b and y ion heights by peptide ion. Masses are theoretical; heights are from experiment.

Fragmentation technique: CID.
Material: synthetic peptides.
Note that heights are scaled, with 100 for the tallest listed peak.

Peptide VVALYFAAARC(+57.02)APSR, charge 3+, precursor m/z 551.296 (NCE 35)
199.144 : 6.00 <b2>
270.181 : 3.00 <b3>
359.204 : 2.00 <y3>
373.690 : 1.00 <y6^2>
383.265 : 3.00 <b4>
409.208 : 2.00 <y7^2>
430.241 : 1.00 <y4>
444.727 : 3.00 <y8^2>
480.246 : 3.00 <y9^2>
531.808 : 9.00 <b10^2>
590.271 : 3.00 <y5>
611.824 : 2.00 <b11^2>
635.311 : 22.00 <y11^2>
647.342 : 2.00 <b12^2>
691.854 : 12.00 <y12^2>
693.397 : 2.00 <b6>
695.869 : 2.00 <b13^2>
727.372 : 100.00 <y13^2>
776.906 : 9.00 <y14^2>

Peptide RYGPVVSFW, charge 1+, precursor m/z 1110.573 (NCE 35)
320.172 : 5.00 <b2>
377.193 : 4.00 <b3>
439.198 : 1.00 <y3>
474.246 : 1.00 <b4>
538.266 : 8.00 <y4>
573.314 : 11.00 <b5>
637.334 : 3.00 <y5>
672.383 : 17.00 <b6>
734.387 : 15.00 <y6>
759.415 : 26.00 <b7>
791.409 : 15.00 <y7>
906.483 : 100.00 <b8>
954.472 : 8.00 <y8>

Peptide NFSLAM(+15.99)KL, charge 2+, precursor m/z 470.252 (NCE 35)
260.197 : 10.00 <y2>
262.119 : 38.99 <b2>
339.696 : 17.00 <y6^2>
349.151 : 7.00 <b3>
404.705 : 34.01 <b7^2>
407.232 : 6.00 <y3>
413.231 : 52.98 <y7^2>
462.235 : 32.01 <b4>
478.269 : 17.00 <y4>
533.272 : 2.00 <b5>
591.353 : 18.01 <y5>
678.385 : 100.00 <y6>
680.307 : 6.00 <b6>
808.402 : 13.00 <b7>
825.454 : 1.00 <y7>

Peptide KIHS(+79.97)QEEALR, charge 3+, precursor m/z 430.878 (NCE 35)
175.119 : 16.00 <y1>
190.126 : 3.00 <b3^2>
242.186 : 5.00 <b2>
244.645 : 2.00 <y4^2>
273.625 : 2.00 <b4^2>
288.203 : 45.00 <y2>
309.166 : 2.00 <y5^2>
337.655 : 7.00 <b5^2>
359.240 : 81.98 <y3>
373.196 : 12.00 <y6^2>
379.245 : 52.98 <b3>
402.176 : 68.99 <b6^2>
456.695 : 7.00 <y7^2>
466.697 : 36.01 <b7^2>
488.283 : 100.00 <y4>
502.216 : 17.00 <b8^2>
525.224 : 33.01 <y8^2>
558.758 : 11.00 <b9^2>
581.766 : 30.00 <y9^2>
617.325 : 37.01 <y5>
674.302 : 2.00 <b5>
745.384 : 3.00 <y6>
803.345 : 2.00 <b6>
912.382 : 2.00 <y7>

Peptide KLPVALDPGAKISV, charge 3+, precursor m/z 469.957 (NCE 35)
242.186 : 3.00 <b2>
311.718 : 4.00 <b6^2>
336.208 : 100.00 <y7^2>
339.239 : 2.00 <b3>
369.231 : 11.00 <b7^2>
393.721 : 15.00 <y8^2>
417.758 : 5.00 <b8^2>
438.307 : 4.00 <b4>
446.297 : 3.00 <y4>
450.263 : 2.00 <y9^2>
509.345 : 7.00 <b5>
517.334 : 2.00 <y5>
545.835 : 1.00 <b11^2>
574.356 : 5.00 <y6>
583.843 : 2.00 <y12^2>
602.377 : 6.00 <b12^2>
622.429 : 9.00 <b6>
645.893 : 14.00 <b13^2>
671.409 : 18.99 <y7>
737.456 : 30.00 <b7>
786.436 : 2.00 <y8>

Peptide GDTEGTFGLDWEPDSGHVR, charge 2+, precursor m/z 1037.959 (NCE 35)
411.246 : 2.00 <y3>
460.167 : 1.00 <b5>
468.268 : 3.00 <y4>
555.300 : 29.00 <y5>
561.215 : 2.00 <b6>
670.327 : 3.00 <y6>
708.284 : 4.00 <b7>
757.855 : 4.00 <y13^2>
765.305 : 2.00 <b8>
767.379 : 100.00 <y7>
808.379 : 2.00 <y14^2>
836.889 : 13.00 <y15^2>
878.389 : 9.00 <b9>
896.422 : 32.01 <y8>
901.369 : 3.00 <b17^2>
951.935 : 29.00 <y17^2>
993.416 : 14.00 <b10>
1082.501 : 60.99 <y9>
1179.495 : 9.00 <b11>
1197.528 : 49.00 <y10>
1308.538 : 24.00 <b12>
1310.612 : 13.00 <y11>
1367.634 : 46.00 <y12>
1514.702 : 18.99 <y13>
1520.618 : 7.00 <b14>
1607.650 : 1.00 <b15>
1615.750 : 3.00 <y14>
1672.771 : 5.00 <y15>
1801.814 : 4.00 <y16>
1900.798 : 7.00 <b18>

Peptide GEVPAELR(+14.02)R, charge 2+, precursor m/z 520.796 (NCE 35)
175.119 : 7.00 <y1>
187.071 : 5.00 <b2>
286.140 : 2.00 <b3>
294.185 : 2.00 <y4^2>
329.703 : 1.00 <y5^2>
378.230 : 41.99 <y6^2>
383.193 : 1.00 <b4>
427.764 : 100.00 <y7^2>
454.230 : 3.00 <b5>
458.320 : 10.00 <y3>
492.285 : 5.00 <y8^2>
583.272 : 3.00 <b6>
658.399 : 2.00 <y5>
696.356 : 1.00 <b7>
755.452 : 10.00 <y6>
866.473 : 10.00 <b8>

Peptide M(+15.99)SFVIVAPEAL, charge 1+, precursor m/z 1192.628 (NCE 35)
382.143 : 3.00 <b3>
429.234 : 18.01 <y4>
481.212 : 4.00 <b4>
500.271 : 21.00 <y5>
594.296 : 8.00 <b5>
599.340 : 23.00 <y6>
693.364 : 20.00 <b6>
712.424 : 10.00 <y7>
764.401 : 100.00 <b7>
811.492 : 3.00 <y8>
861.454 : 4.00 <b8>
958.561 : 2.00 <y9>
990.496 : 15.00 <b9>
1061.534 : 64.99 <b10>

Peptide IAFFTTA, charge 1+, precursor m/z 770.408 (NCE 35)
292.150 : 4.88 <y3>
332.197 : 29.27 <b3>
439.219 : 24.39 <y4>
479.265 : 60.99 <b4>
580.313 : 80.47 <b5>
586.287 : 60.99 <y5>
657.324 : 4.88 <y6>
681.361 : 100.00 <b6>

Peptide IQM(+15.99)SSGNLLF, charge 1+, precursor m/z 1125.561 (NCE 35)
389.185 : 1.09 <b3>
476.217 : 2.17 <b4>
563.249 : 3.26 <b5>
620.271 : 2.17 <b6>
650.351 : 4.35 <y6>
734.314 : 11.96 <b7>
737.383 : 7.61 <y7>
847.398 : 59.77 <b8>
884.418 : 20.65 <y8>
960.482 : 100.00 <b9>
1012.477 : 2.17 <y9>

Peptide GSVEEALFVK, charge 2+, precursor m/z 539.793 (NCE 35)
244.129 : 14.00 <b3>
246.181 : 21.00 <y2>
289.189 : 2.00 <y5^2>
353.710 : 11.00 <y6^2>
373.172 : 17.00 <b4>
393.250 : 91.02 <y3>
418.232 : 9.00 <y7^2>
467.766 : 98.00 <y8^2>
502.214 : 41.99 <b5>
506.334 : 39.99 <y4>
511.282 : 48.00 <y9^2>
573.251 : 18.99 <b6>
577.371 : 46.00 <y5>
686.336 : 56.01 <b7>
706.413 : 66.02 <y6>
833.404 : 31.01 <b8>
835.456 : 100.00 <y7>
932.472 : 60.01 <b9>
934.524 : 12.00 <y8>

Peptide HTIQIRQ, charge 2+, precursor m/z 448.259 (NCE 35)
147.076 : 4.00 <y1>
239.114 : 54.98 <b2>
240.632 : 5.00 <b4^2>
303.178 : 11.00 <y2>
352.198 : 7.00 <b3>
375.224 : 31.01 <b6^2>
379.730 : 3.00 <y6^2>
416.262 : 18.01 <y3>
480.257 : 7.00 <b4>
544.320 : 30.00 <y4>
593.341 : 8.00 <b5>
657.404 : 100.00 <y5>
749.442 : 4.00 <b6>
758.452 : 70.02 <y6>

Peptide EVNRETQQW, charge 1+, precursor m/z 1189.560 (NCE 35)
333.156 : 2.00 <y2>
499.262 : 13.00 <b4>
562.262 : 1.00 <y4>
628.305 : 9.00 <b5>
729.353 : 14.00 <b6>
847.406 : 18.99 <y6>
857.411 : 24.00 <b7>
961.449 : 17.00 <y7>
985.470 : 100.00 <b8>
1060.517 : 81.01 <y8>

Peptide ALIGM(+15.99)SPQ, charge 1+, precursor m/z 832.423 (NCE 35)
244.129 : 11.00 <y2>
331.161 : 18.01 <y3>
355.234 : 1.00 <b4>
478.197 : 5.00 <y4>
502.269 : 21.00 <b5>
535.218 : 33.01 <y5>
589.301 : 100.00 <b6>
648.302 : 79.00 <y6>
686.354 : 9.00 <b7>
761.386 : 2.00 <y7>